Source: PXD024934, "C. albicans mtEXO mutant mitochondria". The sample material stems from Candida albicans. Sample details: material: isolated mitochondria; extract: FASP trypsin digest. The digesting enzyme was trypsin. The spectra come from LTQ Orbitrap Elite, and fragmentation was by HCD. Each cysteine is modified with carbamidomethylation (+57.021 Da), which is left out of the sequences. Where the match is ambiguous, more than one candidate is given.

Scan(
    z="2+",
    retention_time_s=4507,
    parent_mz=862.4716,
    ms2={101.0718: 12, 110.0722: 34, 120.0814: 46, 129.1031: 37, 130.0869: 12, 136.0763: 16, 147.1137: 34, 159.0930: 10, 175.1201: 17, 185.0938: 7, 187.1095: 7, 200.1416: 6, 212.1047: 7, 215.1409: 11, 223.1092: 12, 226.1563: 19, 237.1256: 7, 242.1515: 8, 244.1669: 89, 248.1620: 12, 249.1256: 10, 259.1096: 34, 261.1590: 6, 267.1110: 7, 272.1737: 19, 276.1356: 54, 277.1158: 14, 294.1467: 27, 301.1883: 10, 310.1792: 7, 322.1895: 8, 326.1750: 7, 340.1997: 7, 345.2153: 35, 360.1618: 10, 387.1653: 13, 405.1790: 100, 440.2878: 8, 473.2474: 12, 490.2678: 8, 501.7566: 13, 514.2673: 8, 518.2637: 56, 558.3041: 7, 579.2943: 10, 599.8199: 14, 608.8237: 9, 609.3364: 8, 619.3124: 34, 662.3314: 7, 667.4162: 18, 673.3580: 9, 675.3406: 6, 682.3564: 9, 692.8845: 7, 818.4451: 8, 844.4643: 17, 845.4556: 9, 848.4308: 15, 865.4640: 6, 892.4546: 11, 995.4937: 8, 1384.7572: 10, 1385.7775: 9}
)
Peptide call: KPNPGEELHITFITK
Assignment confidence: 0.90
Modifications: none; Molecular formula: C79H126N20O23; Monoisotopic mass: 1722.9305 Da; Precursor error: -1.1 ppm; Share of listed intensity explained: 26%; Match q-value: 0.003; Protein: Adrenodoxin (YAH1, A0A1D8PJS2); Residues: 51-65; Observed mass: 1722.929 Da; Stretches of unproven order: K1-P2, P4-H9
Identified fragments: Imm-H (110.0722); Imm-F (120.0814); y1-H2O (129.1031); y1-NH3 (130.0869); y1 (147.1137); b2 (226.1563); y2 (248.1620); b3-H2O (322.1895); b3 (340.1997); b9^2 (501.7566); b10^2 (558.3041); b11-H2O^2 (599.8199); b11^2 (608.8237); b12-H2O^2 (673.3580); b12^2 (682.3564); y12^2 (692.8845); y12 (1384.7572)